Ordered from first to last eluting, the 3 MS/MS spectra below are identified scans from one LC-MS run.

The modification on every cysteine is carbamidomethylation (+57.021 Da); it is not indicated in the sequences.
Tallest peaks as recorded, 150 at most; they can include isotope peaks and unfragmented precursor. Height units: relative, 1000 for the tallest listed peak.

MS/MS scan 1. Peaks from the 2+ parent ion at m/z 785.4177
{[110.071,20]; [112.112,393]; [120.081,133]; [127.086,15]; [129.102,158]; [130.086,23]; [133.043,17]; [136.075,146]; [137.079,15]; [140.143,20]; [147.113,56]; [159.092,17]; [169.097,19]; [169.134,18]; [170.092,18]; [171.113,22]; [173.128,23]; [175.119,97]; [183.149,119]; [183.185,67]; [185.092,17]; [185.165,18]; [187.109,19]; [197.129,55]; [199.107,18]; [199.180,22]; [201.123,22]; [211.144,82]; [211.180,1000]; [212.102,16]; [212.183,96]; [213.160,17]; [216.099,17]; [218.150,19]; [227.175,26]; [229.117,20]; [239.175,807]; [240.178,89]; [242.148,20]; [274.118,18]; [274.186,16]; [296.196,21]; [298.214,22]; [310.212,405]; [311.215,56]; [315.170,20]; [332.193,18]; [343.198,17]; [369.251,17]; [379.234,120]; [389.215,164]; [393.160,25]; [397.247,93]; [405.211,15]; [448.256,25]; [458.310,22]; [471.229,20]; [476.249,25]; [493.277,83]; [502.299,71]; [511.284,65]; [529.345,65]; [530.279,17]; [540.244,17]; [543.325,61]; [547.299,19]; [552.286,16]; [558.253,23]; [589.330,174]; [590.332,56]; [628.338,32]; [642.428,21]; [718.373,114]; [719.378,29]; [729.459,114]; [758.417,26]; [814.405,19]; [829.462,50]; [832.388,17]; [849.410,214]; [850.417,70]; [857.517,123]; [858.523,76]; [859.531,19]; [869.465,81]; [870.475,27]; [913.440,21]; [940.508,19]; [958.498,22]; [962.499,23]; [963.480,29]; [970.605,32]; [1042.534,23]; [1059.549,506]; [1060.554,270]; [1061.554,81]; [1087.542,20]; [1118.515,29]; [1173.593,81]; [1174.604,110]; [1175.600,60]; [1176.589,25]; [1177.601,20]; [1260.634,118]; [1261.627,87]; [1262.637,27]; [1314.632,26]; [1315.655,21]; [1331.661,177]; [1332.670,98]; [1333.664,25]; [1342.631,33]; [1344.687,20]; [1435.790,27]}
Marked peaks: y1 = 147.113 | y2 = 218.150 | y3 = 332.193 | y4 = 389.215 | y5 = 502.299 | y6 = 589.330 | y7 = 718.373 | y8 = 849.410 | y9 = 962.499 | y10 = 1059.549 | y10(2+) = 530.279 | y11 = 1173.593 | y12 = 1260.634 | y13 = 1331.661 | b2 = 239.175 | b3 = 310.212 | b4 = 397.247 | b5 = 511.284 | y1-18 = 129.102 | y1-17 = 130.086 | y2-17 = 201.123 | y8-17 = 832.388 | y13-17 = 1314.632 | b4-18 = 379.234 | b5-18 = 493.277 | a2 = 211.180 | a4 = 369.251 | int IG = 171.113 | int PI-28 = 183.149 | int PI = 211.144 | int NP = 212.102 | int PIME = 471.229 | a2+i = 212.183 | b2+i = 240.178 | b3+i = 311.215 | y6+i = 590.332 | y7+i = 719.378 | y8+i = 850.417 | y10+i = 1060.554 | y10+2i = 1061.554 | y11+i = 1174.604 | y11+2i = 1175.600 | y12+i = 1261.627 | y12+2i = 1262.637 | y13+i = 1332.670 | y13+2i = 1333.664
Likeliest peptide: [Delta:H(2)C(2)]-VLASNPIMESIGNAK (prob. 85%); or other (prob. 15%)
Mass error: -1.5 ppm
Explained intensity: 70%
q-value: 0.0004
Observed mass: 1568.821 Da

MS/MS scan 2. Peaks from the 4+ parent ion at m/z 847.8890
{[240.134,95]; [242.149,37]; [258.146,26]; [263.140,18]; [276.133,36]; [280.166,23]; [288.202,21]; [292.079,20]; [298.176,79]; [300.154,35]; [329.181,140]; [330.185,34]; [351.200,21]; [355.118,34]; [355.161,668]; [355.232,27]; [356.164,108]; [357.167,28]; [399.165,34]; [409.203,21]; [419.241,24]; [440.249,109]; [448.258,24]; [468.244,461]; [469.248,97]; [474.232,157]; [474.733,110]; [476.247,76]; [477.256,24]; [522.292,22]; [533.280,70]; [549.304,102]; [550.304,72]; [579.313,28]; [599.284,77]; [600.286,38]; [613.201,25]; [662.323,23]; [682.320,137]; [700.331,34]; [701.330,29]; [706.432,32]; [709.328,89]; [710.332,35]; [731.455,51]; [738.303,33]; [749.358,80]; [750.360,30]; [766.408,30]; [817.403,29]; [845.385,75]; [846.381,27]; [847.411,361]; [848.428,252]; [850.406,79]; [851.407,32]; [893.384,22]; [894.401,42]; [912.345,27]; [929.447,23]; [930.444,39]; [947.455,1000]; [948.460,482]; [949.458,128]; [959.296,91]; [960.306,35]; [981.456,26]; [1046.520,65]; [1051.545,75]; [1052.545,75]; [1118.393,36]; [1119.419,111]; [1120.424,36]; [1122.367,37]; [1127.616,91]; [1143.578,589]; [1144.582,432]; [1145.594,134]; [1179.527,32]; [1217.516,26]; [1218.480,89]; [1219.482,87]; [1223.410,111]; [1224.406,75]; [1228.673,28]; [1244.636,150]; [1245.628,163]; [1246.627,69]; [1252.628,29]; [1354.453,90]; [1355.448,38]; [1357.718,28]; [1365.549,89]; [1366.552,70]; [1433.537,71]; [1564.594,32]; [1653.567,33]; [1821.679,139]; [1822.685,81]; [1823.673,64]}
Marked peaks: y3 = 419.241 | y4 = 533.280 | y5 = 662.323 | y6 = 749.358 | y7 = 850.406 | y8 = 947.455 | y8(2+) = 474.232 | y9 = 1046.520 | y10 = 1143.578 | y11 = 1244.636 | y12 = 1357.718 | b3 = 240.134 | b4 = 355.161 | b5 = 468.244 | b6 = 599.284 | b7 = 700.331 | b16 = 1821.679 | y8-18 = 929.447 | b7-18 = 682.320 | b8-18 = 845.385 | a5 = 440.249 | int TPV-18 = 280.166 | int TPV = 298.176 | int ADL = 300.154 | b4+i = 356.164 | b4+2i = 357.167 | b5+i = 469.248 | y8(2+)+i = 474.733 | b6+i = 600.286 | b7+i = 701.330 | y6+i = 750.360 | b8-18+i = 846.381 | y7+i = 851.407 | y8+i = 948.460 | y8+2i = 949.458 | y10+i = 1144.582 | y10+2i = 1145.594 | y11+i = 1245.628 | y11+2i = 1246.627 | b16+i = 1822.685 | b16+2i = 1823.673
Likeliest peptide: [Delta:H(2)C(2)]-AAADLMTYCDAHACEDPLITPVPTSENPFR (prob. 90%)
Mass error: +1.7 ppm
Explained intensity: 65%
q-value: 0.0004
Observed mass: 3387.527 Da

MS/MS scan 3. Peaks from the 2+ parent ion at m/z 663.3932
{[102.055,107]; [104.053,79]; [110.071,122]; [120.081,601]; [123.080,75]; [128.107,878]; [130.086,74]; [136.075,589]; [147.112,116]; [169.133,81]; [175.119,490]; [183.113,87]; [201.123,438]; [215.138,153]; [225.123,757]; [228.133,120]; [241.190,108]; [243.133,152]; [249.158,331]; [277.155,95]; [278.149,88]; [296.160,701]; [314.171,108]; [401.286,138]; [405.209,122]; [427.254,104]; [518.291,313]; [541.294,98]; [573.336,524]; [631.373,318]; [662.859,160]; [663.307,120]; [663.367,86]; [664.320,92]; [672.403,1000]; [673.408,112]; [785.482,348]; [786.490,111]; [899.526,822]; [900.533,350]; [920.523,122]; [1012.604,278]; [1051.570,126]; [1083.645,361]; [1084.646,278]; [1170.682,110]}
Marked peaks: y1 = 175.119 | y3 = 401.286 | y5 = 573.336 | y6 = 672.403 | y7 = 785.482 | y8 = 899.526 | y9 = 1012.604 | y10 = 1083.645 | y11 = 1170.682 | b2 = 243.133 | b3 = 314.171 | b4 = 427.254 | b5 = 541.294 | b2-18 = 225.123 | b3-18 = 296.160 | a1 = 128.107 | a2 = 215.138 | int LN = 228.133 | y6+i = 673.408 | y7+i = 786.490 | y8+i = 900.533 | y10+i = 1084.646
Likeliest peptide: [Acetyl]-ISALNIVGDLLR (prob. 85%); or other (prob. 15%)
Formula: C59H104N16O18
Mass error: +0.3 ppm
Explained intensity: 64%
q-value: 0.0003
Observed mass: 1324.772 Da

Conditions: The origin of the sample is Mus musculus. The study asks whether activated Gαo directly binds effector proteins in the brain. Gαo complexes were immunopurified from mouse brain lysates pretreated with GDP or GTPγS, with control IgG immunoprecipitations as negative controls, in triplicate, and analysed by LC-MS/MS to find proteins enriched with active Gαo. Sample conditions: material: whole brain lysate immunoprecipitate; treatment: anti-Gαo IP, GDP; dose: 100 µM nucleotide; extract: gel plug in-gel tryptic digest. Protein digestion was performed with trypsin. The data come from Q Exactive Plus.